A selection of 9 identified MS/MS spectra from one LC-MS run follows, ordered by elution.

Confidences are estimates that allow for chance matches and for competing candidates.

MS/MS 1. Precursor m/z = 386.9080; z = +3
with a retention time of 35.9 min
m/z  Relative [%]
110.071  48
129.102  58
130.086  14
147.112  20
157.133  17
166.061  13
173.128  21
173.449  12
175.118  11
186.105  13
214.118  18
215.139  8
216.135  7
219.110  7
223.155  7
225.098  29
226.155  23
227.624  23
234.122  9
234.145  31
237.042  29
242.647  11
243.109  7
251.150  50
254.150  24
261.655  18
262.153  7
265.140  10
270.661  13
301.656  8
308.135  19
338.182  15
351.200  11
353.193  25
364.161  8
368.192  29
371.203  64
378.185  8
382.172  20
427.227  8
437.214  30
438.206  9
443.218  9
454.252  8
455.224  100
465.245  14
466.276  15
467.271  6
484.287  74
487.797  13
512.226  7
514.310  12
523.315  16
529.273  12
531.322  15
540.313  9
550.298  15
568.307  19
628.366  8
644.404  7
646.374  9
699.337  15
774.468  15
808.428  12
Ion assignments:
  147.112 y1+
  646.374 y5+
  774.468 y6+
  487.797 y8++
  523.315 y9++
  129.102 y1-H2O+
  130.086 y1-NH3+
  628.366 y5-H2O+
  514.310 y9-H2O++
  157.133 a2+
Candidate: LATVKEELKK
Conf.: 90%
Runners-up: none
Intensity explained: 15%; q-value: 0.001

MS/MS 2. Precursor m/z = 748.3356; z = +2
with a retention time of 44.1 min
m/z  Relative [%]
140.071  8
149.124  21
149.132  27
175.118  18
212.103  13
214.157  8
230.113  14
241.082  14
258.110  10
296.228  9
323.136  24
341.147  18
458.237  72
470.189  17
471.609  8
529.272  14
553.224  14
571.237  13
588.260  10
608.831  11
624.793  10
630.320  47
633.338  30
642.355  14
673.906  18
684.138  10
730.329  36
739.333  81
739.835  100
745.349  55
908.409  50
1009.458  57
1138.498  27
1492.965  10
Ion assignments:
  175.118 y1+
  458.237 y4+
  529.272 y5+
  630.320 y6+
  745.349 y7+
  908.409 y8+
  1009.458 y9+
  1138.498 y10+
  230.113 b2+
  588.260 b5+
  212.103 b2-H2O+
  341.147 b3-NH3+
  470.189 b4-NH3+
  571.237 b5-NH3+
  739.333 prec-H2O++
  258.110 internal QE
  739.835 prec-H2O++ isotope
Candidate: QTQETYDTAPADR
Conf.: 99%
Runners-up: none
Intensity explained: 69%; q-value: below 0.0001

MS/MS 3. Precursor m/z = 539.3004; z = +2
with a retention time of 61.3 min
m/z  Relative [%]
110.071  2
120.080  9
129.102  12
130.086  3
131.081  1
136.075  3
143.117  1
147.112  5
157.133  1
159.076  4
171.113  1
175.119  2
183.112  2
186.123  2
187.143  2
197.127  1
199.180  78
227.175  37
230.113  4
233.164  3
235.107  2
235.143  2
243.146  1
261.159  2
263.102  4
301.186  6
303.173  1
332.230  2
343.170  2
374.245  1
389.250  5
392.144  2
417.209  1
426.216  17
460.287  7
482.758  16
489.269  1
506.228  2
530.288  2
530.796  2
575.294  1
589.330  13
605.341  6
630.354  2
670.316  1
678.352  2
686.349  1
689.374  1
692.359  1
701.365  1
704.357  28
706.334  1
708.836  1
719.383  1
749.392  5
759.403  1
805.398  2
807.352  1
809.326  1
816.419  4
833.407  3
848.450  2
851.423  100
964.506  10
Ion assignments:
  147.112 y1+
  332.230 y3+
  389.250 y4+
  460.287 y5+
  589.330 y6+
  704.357 y7+
  851.423 y8+
  426.216 y8++
  964.506 y9+
  482.758 y9++
  227.175 b2+
  374.245 b3+
  489.269 b4+
  129.102 y1-H2O+
  130.086 y1-NH3+
  686.349 y7-H2O+
  833.407 y8-H2O+
  417.209 y8-H2O++
  199.180 a2+
  186.123 internal GK
  233.164 internal LF-CO
  235.107 internal FD-CO
  243.146 internal GGK
  261.159 internal LF
  263.102 internal FD
  392.144 internal FDE
  120.080 F immonium
Candidate: LLFDEAGGKK
Conf.: 99%
Runners-up: none
Intensity explained: 82%; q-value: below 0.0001

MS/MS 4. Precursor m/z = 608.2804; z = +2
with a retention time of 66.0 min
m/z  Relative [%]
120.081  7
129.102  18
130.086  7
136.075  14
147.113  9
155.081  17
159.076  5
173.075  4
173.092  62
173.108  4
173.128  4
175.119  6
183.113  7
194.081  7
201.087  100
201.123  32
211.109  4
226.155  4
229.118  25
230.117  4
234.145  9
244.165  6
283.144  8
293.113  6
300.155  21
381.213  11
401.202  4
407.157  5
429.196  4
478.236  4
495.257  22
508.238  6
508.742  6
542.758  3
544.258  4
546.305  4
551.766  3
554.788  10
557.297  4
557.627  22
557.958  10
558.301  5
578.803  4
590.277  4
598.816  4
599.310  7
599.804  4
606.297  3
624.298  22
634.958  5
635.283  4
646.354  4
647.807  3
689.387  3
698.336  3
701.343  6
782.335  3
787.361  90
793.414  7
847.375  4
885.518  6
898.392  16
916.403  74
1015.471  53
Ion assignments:
  147.113 y1+
  234.145 y2+
  381.213 y3+
  495.257 y4+
  624.298 y5+
  787.361 y6+
  916.403 y7+
  1015.471 y8+
  508.238 y8++
  201.087 b2+
  300.155 b3+
  429.196 b4+
  129.102 y1-H2O+
  130.086 y1-NH3+
  898.392 y7-H2O+
  173.092 a2+
  401.202 a4+
  201.123 internal EV-CO
  211.109 internal EV-H2O
  229.118 internal EV
  293.113 internal EY
  407.157 internal YEN
  120.081 F immonium
  136.075 Y immonium
  508.742 y8++ isotope
Candidate: AEVEYENFSK
Conf.: 99%
Runners-up: none
Intensity explained: 74%; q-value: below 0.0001

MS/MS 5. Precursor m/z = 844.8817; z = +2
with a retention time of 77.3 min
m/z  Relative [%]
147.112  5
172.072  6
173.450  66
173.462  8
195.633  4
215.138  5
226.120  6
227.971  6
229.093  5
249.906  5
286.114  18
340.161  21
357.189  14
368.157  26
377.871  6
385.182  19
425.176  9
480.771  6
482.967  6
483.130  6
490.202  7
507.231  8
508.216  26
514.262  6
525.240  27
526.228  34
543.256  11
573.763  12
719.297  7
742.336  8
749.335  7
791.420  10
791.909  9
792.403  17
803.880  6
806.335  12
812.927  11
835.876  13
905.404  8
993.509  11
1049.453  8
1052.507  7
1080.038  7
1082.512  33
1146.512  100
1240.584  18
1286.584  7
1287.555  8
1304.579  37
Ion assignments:
  147.112 y1+
  719.297 y5+
  806.335 y6+
  905.404 y7+
  1049.453 y9+
  525.240 y9++
  1146.512 y10+
  573.763 y10++
  1304.579 y12+
  172.072 b3+
  286.114 b4+
  385.182 b5+
  543.256 b7+
  742.336 y6-CH4SO+
  1082.512 y10-CH4SO+
  1240.584 y12-CH4SO+
  1286.584 y12-H2O+
  1287.555 y12-NH3+
  368.157 b5-NH3+
  425.176 b6-NH3+
  526.228 b7-NH3+
  357.189 a5+
  835.876 prec-H2O++
  229.093 internal GGN
Candidate: GGGNVGTPGSVSYM(ox)FDK
Conf.: 99%
Runners-up: none
Intensity explained: 61%; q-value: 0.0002

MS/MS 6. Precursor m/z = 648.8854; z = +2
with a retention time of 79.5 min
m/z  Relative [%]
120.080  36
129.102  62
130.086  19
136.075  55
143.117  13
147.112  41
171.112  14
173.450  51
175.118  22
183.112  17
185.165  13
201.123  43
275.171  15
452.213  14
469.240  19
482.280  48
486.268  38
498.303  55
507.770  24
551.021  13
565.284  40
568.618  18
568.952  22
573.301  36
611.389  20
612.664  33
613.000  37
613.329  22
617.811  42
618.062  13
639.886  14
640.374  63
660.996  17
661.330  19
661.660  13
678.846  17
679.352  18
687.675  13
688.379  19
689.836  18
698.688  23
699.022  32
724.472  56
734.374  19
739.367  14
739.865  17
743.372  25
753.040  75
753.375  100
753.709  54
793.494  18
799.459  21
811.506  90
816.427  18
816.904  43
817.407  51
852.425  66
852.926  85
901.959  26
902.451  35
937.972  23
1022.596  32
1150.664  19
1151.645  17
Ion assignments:
  147.112 y1+
  275.171 y2+
  486.268 y4+
  573.301 y5+
  799.459 y7+
  498.303 b4+
  611.389 b5+
  724.472 b6+
  811.506 b7+
  1022.596 b9+
  1150.664 b10+
  129.102 y1-H2O+
  130.086 y1-NH3+
  469.240 y4-NH3+
  793.494 b7-H2O+
  639.886 prec-H2O++
  640.374 prec-NH3++
Candidate: RLIDIISPNQK
Conf.: 99%
Runners-up: none
Intensity explained: 30%; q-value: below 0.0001

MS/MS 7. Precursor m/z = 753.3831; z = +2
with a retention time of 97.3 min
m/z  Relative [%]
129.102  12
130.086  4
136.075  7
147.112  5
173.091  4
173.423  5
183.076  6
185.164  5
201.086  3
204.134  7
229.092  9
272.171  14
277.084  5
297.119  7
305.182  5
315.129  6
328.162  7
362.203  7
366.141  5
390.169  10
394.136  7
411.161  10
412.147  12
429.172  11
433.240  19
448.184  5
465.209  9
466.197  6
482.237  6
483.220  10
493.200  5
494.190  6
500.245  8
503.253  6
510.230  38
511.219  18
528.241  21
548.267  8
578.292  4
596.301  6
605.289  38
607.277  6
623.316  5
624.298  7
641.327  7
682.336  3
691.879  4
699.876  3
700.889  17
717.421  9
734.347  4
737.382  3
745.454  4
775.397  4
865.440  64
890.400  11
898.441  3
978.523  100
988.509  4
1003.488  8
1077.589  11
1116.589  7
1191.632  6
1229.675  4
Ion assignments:
  147.112 y1+
  204.134 y2+
  305.182 y3+
  362.203 y4+
  433.240 y5+
  548.267 y6+
  605.289 y7+
  865.440 y9+
  978.523 y10+
  1077.589 y11+
  1191.632 y12+
  201.086 b2+
  315.129 b3+
  429.172 b4+
  528.241 b5+
  641.327 b6+
  129.102 y1-H2O+
  130.086 y1-NH3+
  734.347 y8-H2O+
  183.076 b2-H2O+
  297.119 b3-H2O+
  411.161 b4-H2O+
  412.147 b4-NH3+
  510.230 b5-H2O+
  511.219 b5-NH3+
  623.316 b6-H2O+
  624.298 b6-NH3+
  737.382 b7-NH3+
  173.091 a2+
  500.245 a5+
  229.092 internal NN
  328.162 internal NNV
Candidate: EANNVLLFGDAGTGK
Conf.: 99%
Runners-up: none
Intensity explained: 69%; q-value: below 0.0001

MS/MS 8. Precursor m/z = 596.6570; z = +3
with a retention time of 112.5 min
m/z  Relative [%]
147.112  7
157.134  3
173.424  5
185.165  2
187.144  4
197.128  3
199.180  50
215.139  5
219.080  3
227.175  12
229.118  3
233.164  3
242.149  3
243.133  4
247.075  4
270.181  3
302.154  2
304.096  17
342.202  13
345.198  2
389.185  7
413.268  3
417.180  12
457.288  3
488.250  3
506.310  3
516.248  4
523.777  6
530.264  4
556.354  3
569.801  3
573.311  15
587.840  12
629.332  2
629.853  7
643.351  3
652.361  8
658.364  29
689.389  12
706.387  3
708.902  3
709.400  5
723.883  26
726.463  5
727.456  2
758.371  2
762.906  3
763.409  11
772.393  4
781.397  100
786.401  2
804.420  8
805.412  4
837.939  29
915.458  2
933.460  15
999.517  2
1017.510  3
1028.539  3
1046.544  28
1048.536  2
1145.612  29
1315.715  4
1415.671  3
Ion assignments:
  147.112 y1+
  689.389 y6+
  345.198 y6++
  804.420 y7+
  933.460 y8+
  1046.544 y9+
  523.777 y9++
  1145.612 y10+
  573.311 y10++
  629.853 y11++
  1315.715 y12+
  658.364 y12++
  723.883 y13++
  781.397 y14++
  837.939 y15++
  227.175 b2+
  342.202 b3+
  530.264 b5+
  643.351 b6+
  915.458 y8-H2O+
  1028.539 y9-H2O+
  772.393 y14-H2O++
  199.180 a2+
  215.139 internal LE-CO
  219.080 internal DM-CO
  229.118 internal LD
  243.133 internal LE
  247.075 internal DM
  270.181 internal GIV
  302.154 internal MGI
  304.096 internal DMG
  417.180 internal LDMG
Candidate: LLDMGIVLEDTREGVK
Conf.: 99%
Runners-up: none
Intensity explained: 78%; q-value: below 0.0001

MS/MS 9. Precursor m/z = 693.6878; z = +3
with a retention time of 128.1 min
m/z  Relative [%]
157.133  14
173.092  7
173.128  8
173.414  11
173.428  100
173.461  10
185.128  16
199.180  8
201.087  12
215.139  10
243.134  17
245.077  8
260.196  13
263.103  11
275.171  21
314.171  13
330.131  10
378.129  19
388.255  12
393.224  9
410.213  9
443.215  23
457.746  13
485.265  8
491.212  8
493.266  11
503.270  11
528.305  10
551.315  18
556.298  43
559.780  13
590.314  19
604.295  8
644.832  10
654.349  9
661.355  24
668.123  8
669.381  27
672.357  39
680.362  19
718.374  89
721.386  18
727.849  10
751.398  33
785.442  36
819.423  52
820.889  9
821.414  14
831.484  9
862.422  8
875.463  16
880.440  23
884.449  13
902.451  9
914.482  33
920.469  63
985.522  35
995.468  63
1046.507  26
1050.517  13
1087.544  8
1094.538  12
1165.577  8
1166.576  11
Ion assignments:
  260.196 y2+
  590.314 y5+
  661.355 y6+
  718.374 y7+
  819.423 y8+
  410.213 y8++
  920.469 y9+
  185.128 b2+
  314.171 b3+
  443.215 b4+
  556.298 b5+
  669.381 b6+
  1046.507 b9+
  902.451 y9-H2O+
  157.133 a2+
  528.305 a5+
  330.131 internal AEE
  378.129 internal FDD
  491.212 internal IFDD
Candidate: IAEELIFDDITTGASQDIK
Conf.: 99%
Runners-up: none
Intensity explained: 39%; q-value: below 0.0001

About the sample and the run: Sample details: material: cell lysate; treatment: vehicle (DMSO); time: 4 h. Proteins were subjected to digestion with trypsin. Spectrometer: Orbitrap Fusion.